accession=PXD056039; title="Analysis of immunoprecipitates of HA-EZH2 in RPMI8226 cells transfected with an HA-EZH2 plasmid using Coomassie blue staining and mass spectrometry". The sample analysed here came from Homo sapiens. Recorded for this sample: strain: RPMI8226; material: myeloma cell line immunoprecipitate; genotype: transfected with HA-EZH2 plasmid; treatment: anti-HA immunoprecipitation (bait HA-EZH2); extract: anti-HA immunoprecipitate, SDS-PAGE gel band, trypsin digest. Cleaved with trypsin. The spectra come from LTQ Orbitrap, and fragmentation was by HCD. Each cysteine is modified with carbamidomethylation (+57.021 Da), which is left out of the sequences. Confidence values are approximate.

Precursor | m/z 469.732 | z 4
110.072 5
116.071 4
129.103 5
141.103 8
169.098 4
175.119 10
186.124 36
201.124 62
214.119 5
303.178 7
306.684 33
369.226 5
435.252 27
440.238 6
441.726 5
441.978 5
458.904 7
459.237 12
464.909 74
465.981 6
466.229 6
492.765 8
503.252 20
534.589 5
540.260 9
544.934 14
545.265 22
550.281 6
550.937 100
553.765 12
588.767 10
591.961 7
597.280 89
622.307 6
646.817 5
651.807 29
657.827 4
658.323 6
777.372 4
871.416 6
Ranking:
1. AHQPQASDANREPVAER	low
Precursor neutral mass: 1874.899 Da
Annotated peaks:
175.12  y1
622.31  y11++
110.07  H immonium
657.83  y12++